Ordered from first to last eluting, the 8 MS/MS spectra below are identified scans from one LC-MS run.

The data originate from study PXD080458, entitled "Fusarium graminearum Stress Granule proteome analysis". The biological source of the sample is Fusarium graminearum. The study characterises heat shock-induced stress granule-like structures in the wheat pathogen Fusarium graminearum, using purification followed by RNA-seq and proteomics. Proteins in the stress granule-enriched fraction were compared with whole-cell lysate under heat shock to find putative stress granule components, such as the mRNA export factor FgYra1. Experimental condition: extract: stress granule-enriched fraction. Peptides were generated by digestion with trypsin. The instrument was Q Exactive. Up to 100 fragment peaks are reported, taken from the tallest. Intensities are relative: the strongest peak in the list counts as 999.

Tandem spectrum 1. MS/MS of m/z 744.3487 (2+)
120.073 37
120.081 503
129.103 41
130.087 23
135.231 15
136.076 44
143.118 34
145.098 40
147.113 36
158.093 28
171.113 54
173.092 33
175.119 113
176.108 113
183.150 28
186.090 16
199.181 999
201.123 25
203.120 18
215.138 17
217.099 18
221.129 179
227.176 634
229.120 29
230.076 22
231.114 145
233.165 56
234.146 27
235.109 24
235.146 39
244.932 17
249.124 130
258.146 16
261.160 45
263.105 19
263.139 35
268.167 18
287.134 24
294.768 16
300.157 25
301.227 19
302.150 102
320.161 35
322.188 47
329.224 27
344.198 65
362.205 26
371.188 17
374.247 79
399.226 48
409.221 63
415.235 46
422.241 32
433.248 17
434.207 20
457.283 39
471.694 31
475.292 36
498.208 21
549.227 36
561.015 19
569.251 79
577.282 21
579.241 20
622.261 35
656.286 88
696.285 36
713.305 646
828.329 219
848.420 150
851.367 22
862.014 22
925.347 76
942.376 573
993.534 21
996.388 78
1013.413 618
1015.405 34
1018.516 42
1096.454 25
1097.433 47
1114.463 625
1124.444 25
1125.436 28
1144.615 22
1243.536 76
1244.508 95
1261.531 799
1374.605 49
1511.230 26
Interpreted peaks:
175.12 y1 +R
322.19 y2 +F
409.22 y3 +S
569.25 y4 +C(cam)
656.29 y5 +S
713.31 y6 +G
828.33 y7 +D
942.38 y8 +N
471.69 y8++
1013.41 y9 +A
1114.46 y10 +T
1261.53 y11 +F
1374.61 y12 +I
227.18 b2 +II
374.25 b3 +F
475.29 b4 +T
158.09 y1-NH3
696.29 y6-NH3
925.35 y8-NH3
996.39 y9-NH3
498.21 y9-H2O++
1096.45 y10-H2O
1097.43 y10-NH3
1244.51 y11-NH3
622.26 y11-H2O++
457.28 b4-H2O
199.18 a2
145.10 int TA-CO
173.09 int TA
217.10 int SF-H2O
221.13 int FT-CO
230.08 int ND
231.11 int FT-H2O
233.17 int IF-CO
235.11 int SF
249.12 int FT
261.16 int IF
287.13 int TAN
302.15 int FTA-H2O
320.16 int FTA
433.25 int IFTA
434.21 int FTAN
120.08 F immonium
Sequences that fit:
1. IIFTANDGSC(cam)SFR	99%
Matched intensity: 83%; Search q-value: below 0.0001

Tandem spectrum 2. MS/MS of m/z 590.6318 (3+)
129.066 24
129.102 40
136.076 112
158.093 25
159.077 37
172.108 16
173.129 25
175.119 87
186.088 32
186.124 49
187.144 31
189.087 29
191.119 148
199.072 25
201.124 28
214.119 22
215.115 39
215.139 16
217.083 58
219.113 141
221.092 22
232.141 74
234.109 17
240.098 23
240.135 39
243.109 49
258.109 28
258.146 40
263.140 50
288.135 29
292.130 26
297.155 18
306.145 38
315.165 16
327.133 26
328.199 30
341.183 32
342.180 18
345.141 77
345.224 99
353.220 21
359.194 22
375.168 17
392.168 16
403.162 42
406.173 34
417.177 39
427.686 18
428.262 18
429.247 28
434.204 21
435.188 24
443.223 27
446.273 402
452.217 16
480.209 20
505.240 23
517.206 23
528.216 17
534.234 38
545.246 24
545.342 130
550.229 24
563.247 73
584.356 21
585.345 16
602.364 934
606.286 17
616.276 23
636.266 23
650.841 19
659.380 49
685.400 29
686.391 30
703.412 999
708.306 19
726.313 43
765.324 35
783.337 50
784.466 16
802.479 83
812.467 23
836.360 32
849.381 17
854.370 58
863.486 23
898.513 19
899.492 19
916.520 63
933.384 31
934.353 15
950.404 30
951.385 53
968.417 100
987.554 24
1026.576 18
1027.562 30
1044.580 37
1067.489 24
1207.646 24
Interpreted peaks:
175.12 y1 +R
232.14 y2 +G
345.22 y3 +L
446.27 y4 +T
545.34 y5 +V
602.36 y6 +G
703.41 y7 +T
802.48 y8 +V
916.52 y9 +N
987.55 y10 +A
1044.58 y11 +G
1207.65 y12 +Y
219.11 b2 +FA
306.15 b3 +S
435.19 b4 +E
563.25 b5 +Q
726.31 b6 +Y
783.34 b7 +G
854.37 b8 +A
968.42 b9 +N
1067.49 b10 +V
158.09 y1-NH3
215.12 y2-NH3
328.20 y3-NH3
428.26 y4-H2O
429.25 y4-NH3
584.36 y6-H2O
685.40 y7-H2O
686.39 y7-NH3
784.47 y8-H2O
898.51 y9-H2O
899.49 y9-NH3
1026.58 y11-H2O
1027.56 y11-NH3
288.14 b3-H2O
417.18 b4-H2O
708.31 b6-H2O
765.32 b7-H2O
836.36 b8-H2O
950.40 b9-H2O
951.39 b9-NH3
191.12 a2
129.07 int GA
159.08 int AS
173.13 int VT-CO
186.09 int AN
186.12 int NV-CO
187.14 int TL-CO
189.09 int SE-CO
199.07 int SE-H2O
201.12 int VT
214.12 int NV
215.14 int TL
217.08 int SE
221.09 int YG
240.10 int EQ-H2O
240.14 int VTG-H2O
243.11 int GAN
258.11 int EQ
258.15 int VTG
292.13 int QY
297.16 int NVT-H2O
315.17 int NVT
327.13 int SEQ-H2O
342.18 int GANV
345.14 int SEQ
359.19 int TGVT
406.17 int YGAN
136.08 Y immonium
Sequences that fit:
1. FASEQYGANVTGVTLGR	99%
Matched intensity: 87%; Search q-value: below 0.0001

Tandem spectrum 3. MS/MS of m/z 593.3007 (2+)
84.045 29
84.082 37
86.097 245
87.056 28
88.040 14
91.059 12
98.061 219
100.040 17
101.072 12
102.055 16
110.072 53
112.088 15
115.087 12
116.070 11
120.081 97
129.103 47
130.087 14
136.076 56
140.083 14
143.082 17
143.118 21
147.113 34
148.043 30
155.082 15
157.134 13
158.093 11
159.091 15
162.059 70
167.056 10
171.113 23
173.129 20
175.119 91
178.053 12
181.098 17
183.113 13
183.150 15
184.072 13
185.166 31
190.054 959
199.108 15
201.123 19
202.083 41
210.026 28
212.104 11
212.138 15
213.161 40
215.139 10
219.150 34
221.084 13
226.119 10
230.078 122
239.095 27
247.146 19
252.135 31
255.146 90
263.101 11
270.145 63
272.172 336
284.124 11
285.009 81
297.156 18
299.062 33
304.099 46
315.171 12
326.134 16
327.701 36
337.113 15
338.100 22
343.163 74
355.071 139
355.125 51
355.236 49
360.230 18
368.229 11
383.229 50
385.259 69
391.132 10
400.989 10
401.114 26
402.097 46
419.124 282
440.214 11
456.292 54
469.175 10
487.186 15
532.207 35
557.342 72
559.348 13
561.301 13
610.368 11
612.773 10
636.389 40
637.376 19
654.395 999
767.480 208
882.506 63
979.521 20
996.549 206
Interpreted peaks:
175.12 y1 +R
272.17 y2 +P
385.26 y3 +I
456.29 y4 +A
557.34 y5 +T
654.40 y6 +P
327.70 y6++
767.48 y7 +L
882.51 y8 +D
996.55 y9 +N
190.05 b1 +(ac)-M(ox)
304.10 b2 +N
419.12 b3 +D
532.21 b4 +L
158.09 y1-NH3
255.15 y2-NH3
368.23 y3-NH3
636.39 y6-H2O
979.52 y9-NH3
355.13 b3-CH4SO
401.11 b3-H2O
402.10 b3-NH3
162.06 a1
391.13 a3
561.30 parent-CH4SO++
171.11 int PT-CO
181.10 int PT-H2O
199.11 int PT
202.08 int ND-CO
230.08 int ND
252.14 int PTA-H2O
270.15 int PTA
343.16 int NDL
383.23 int LPTA
440.21 int NDLP
86.10 L/I immonium
87.06 N immonium
88.04 D immonium
112.09 R-NH3 immonium
Sequences that fit:
1. (ac)-M(ox)NDLPTAIPR	99%
Matched intensity: 74%; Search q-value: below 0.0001

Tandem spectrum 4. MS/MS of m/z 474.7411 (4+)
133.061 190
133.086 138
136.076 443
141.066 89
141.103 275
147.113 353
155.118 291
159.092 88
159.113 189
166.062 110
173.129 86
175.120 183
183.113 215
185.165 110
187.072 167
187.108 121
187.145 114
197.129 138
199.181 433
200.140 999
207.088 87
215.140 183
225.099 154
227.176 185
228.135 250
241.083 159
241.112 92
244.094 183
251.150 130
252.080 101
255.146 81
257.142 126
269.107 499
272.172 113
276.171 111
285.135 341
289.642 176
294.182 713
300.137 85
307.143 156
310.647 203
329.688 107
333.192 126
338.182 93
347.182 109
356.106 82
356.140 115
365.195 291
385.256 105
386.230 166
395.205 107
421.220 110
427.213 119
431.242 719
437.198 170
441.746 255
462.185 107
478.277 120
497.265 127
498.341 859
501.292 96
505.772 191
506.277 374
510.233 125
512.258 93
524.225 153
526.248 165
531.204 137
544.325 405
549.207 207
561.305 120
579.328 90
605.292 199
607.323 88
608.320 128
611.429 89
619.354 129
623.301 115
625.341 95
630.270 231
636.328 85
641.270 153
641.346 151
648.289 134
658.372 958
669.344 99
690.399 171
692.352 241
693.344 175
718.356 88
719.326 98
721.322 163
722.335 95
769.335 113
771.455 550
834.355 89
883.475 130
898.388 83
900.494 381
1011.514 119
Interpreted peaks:
147.11 y1 +K
294.18 y2 +F
431.24 y3 +H
544.33 y4 +L
658.37 y5 +N
329.69 y5++
771.46 y6 +L
386.23 y6++
900.49 y7 +E
228.14 b2 +NI
276.17 y2-H2O
641.35 y5-NH3
883.48 y7-NH3
441.75 y7-H2O++
505.77 y8-H2O++
692.35 y12-NH3++
200.14 a2
356.14 int MHS
365.20 int NLH
395.21 int HSVA
478.28 int LNLH
Sequences that fit:
1. NIMHSVADQELNLHFK	99%
Matched intensity: 36%; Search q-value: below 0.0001

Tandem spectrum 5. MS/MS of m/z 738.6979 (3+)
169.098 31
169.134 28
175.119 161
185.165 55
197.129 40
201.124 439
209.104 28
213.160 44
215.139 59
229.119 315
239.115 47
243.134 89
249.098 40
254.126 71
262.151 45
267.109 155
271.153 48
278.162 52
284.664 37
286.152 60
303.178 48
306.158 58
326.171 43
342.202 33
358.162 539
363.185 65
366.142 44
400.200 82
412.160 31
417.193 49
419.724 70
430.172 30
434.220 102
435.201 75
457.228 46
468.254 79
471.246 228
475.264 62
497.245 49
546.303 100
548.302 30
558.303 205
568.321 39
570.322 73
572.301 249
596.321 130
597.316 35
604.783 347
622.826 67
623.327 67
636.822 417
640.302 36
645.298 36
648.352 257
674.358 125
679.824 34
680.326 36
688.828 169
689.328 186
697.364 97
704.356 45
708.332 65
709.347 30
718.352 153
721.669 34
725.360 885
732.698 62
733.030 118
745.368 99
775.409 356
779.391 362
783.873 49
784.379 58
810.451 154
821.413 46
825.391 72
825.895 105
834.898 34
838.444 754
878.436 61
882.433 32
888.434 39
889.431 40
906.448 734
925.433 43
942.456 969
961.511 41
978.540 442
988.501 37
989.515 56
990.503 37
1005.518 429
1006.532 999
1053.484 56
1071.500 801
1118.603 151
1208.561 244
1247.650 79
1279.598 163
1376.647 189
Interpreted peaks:
175.12 y1 +R
303.18 y2 +Q
434.22 y3 +M
648.35 y5 +TL
779.39 y6 +M
942.46 y7 +Y
1071.50 y8 +E
1208.56 y9 +H
604.78 y9++
1279.60 y10 +A
640.30 y10++
1376.65 y11 +P
688.83 y11++
745.37 y12++ +L
271.15 b2 +NR
400.20 b3 +E
497.25 b4 +P
596.32 b5 +V
725.36 b6 +E
363.19 b6++
838.44 b7 +L
419.72 b7++
468.25 b8++ +P
1006.53 b9 +A
572.30 b10++ +H
636.82 b11++ +E
718.35 b12++ +Y
783.87 b13++ +M
286.15 y2-NH3
417.19 y3-NH3
925.43 y7-NH3
1053.48 y8-H2O
679.82 y11-H2O++
254.13 b2-NH3
708.33 b6-NH3
821.41 b7-NH3
989.52 b9-NH3
709.35 b12-H2O++
825.39 b14-H2O++
882.43 b15-NH3++
568.32 a5
697.36 a6
810.45 a7
978.54 a9
732.70 parent-H2O+++
733.03 parent-NH3+++
169.10 int PA
169.13 int PV-CO
197.13 int PV
209.10 int AH
215.14 int TL
239.12 int HE-CO
243.13 int EL
249.10 int HE-H2O
267.11 int HE
306.16 int PAH
326.17 int EPV
342.20 int VEL
412.16 int HEY-H2O
430.17 int HEY
435.20 int PAHE
680.33 y11-H2O++ isotope
689.33 y11++ isotope
784.38 b13++ isotope
825.90 b14-H2O++ isotope
Sequences that fit:
1. NREPVELPAHEYMTLMQR	99%
Matched intensity: 69%; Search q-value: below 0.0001
Probable second peptide in the scan: DIELVMTQANVSR, 2+, precursor 738.38. Ions: b2 229.12, y2 262.15, b3 358.16, b4 471.25, y4 475.26, y5 546.30, y6 674.36, y7 775.41, y8 906.45, y9 1005.52, y10 1118.60, y11 1247.65

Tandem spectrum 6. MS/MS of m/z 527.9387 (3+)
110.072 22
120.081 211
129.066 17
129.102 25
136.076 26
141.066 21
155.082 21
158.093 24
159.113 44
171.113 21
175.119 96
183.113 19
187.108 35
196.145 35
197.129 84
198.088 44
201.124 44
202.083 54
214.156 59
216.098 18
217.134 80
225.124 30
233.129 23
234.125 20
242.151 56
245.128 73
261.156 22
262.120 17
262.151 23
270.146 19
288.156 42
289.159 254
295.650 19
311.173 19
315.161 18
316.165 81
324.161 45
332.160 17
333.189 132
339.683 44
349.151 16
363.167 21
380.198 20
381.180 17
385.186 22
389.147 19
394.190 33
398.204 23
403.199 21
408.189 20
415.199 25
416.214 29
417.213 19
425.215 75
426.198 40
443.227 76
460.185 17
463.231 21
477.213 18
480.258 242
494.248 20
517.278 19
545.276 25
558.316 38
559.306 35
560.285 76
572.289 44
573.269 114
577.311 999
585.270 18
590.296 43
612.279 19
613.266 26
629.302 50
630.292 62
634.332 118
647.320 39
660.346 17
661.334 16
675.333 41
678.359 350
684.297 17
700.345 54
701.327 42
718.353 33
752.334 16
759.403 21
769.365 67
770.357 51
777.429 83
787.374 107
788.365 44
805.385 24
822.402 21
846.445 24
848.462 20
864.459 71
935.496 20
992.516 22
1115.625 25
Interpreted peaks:
175.12 y1 +R
262.15 y2 +S
333.19 y3 +A
480.26 y4 +F
577.31 y5 +P
289.16 y5++
678.36 y6 +T
339.68 y6++
777.43 y7 +V
864.46 y8 +S
935.50 y9 +A
992.52 y10 +G
242.15 b2 +QL
443.23 b4 +SN
590.30 b5 +F
647.32 b6 +G
718.35 b7 +A
805.39 b8 +S
158.09 y1-NH3
245.13 y2-NH3
316.17 y3-NH3
463.23 y4-NH3
559.31 y5-H2O
560.29 y5-NH3
660.35 y6-H2O
661.33 y6-NH3
846.45 y8-H2O
225.12 b2-NH3
311.17 b3-H2O
425.22 b4-H2O
426.20 b4-NH3
572.29 b5-H2O
573.27 b5-NH3
629.30 b6-H2O
630.29 b6-NH3
700.35 b7-H2O
701.33 b7-NH3
787.37 b8-H2O
788.37 b8-NH3
214.16 a2
129.07 int GA
159.11 int SV-CO
183.11 int LS-H2O
187.11 int SV
198.09 int GAS-H2O
201.12 int LS
202.08 int SN
216.10 int GAS
234.13 int NF-CO
262.12 int NF
270.15 int SVT-H2O
288.16 int SVT
349.15 int SNF
363.17 int FGAS
403.20 int PFAS
417.21 int TPFA
120.08 F immonium
Sequences that fit:
1. QLSNFGASVTPFASR	99%
Matched intensity: 77%; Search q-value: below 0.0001

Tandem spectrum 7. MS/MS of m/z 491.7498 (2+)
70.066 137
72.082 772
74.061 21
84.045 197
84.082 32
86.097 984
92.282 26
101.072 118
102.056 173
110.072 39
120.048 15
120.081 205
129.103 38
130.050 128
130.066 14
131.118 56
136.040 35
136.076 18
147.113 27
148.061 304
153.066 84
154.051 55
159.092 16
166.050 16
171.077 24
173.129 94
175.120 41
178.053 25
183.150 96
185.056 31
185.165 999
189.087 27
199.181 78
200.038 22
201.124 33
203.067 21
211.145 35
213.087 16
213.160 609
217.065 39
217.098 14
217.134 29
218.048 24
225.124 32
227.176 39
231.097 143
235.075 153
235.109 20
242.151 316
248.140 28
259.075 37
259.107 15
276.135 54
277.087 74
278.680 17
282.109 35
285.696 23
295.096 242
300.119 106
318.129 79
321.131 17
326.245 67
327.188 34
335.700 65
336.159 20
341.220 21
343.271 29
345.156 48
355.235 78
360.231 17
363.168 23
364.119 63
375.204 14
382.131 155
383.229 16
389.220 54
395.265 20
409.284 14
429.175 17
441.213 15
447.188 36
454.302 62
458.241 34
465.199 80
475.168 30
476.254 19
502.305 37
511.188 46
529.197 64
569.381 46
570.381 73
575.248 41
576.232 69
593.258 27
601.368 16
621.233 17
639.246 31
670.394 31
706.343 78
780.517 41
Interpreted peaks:
148.06 y1 +E
295.10 y2 +M(ox)
382.13 y3 +S
529.20 y4 +F
213.16 b2 +VL
326.25 b3 +L
454.30 b4 +Q
601.37 b5 +F
130.05 y1-H2O
231.10 y2-CH4SO
277.09 y2-H2O
318.13 y3-CH4SO
364.12 y3-H2O
465.20 y4-CH4SO
511.19 y4-H2O
593.26 y5-CH4SO
639.25 y5-H2O
706.34 y6-CH4SO
670.39 b6-H2O
185.17 a2
199.18 int LL-CO
217.07 int SM(ox)-H2O
217.10 int FS-H2O
227.18 int LL
235.08 int SM(ox)
235.11 int FS
242.15 int LQ
248.14 int QF-CO
276.14 int QF
345.16 int QFS-H2O
355.24 int LLQ
363.17 int QFS
389.22 int LQF
476.25 int LQFS
502.31 int LLQF
72.08 V immonium
84.05 E-H2O immonium
86.10 L/I immonium
101.07 Q immonium
102.06 E immonium
120.08 F immonium
Sequences that fit:
1. VLLQFSM(ox)E	99%
Matched intensity: 76%; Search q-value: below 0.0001

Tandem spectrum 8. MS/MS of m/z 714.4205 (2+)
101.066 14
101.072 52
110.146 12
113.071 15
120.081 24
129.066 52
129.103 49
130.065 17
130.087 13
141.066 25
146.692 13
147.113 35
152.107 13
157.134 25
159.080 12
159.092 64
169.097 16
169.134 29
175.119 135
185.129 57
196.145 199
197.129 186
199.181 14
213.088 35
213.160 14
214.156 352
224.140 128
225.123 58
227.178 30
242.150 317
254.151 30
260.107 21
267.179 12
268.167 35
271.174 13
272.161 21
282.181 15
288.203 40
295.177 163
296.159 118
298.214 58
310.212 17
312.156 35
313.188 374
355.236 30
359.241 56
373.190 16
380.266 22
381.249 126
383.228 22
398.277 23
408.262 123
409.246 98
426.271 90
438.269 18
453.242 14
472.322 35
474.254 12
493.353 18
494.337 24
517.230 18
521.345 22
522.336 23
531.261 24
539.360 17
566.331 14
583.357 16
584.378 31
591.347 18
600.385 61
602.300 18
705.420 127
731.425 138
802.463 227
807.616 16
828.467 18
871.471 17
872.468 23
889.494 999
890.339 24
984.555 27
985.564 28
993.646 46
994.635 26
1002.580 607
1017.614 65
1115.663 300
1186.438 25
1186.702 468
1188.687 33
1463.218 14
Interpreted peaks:
175.12 y1 +R
288.20 y2 +I
359.24 y3 +A
472.32 y4 +L
600.39 y5 +Q
731.43 y6 +M
802.46 y7 +A
889.49 y8 +S
1002.58 y9 +L
1115.66 y10 +L
1186.70 y11 +A
242.15 b2 +QL
313.19 b3 +A
426.27 b4 +L
539.36 b5 +L
828.47 b8 +SAM
271.17 y2-NH3
583.36 y5-NH3
872.47 y8-NH3
224.14 b2-H2O
225.12 b2-NH3
295.18 b3-H2O
296.16 b3-NH3
408.26 b4-H2O
409.25 b4-NH3
521.35 b5-H2O
101.07 a1
214.16 a2
398.28 a4
705.42 parent-H2O++
157.13 int LA-CO
185.13 int LA
199.18 int LL-CO
227.18 int LL
254.15 int LSA-H2O
260.11 int MQ
272.16 int LSA
298.21 int LAL
373.19 int MQL
Sequences that fit:
1. QLALLSAMQLAIR	99%
Matched intensity: 76%; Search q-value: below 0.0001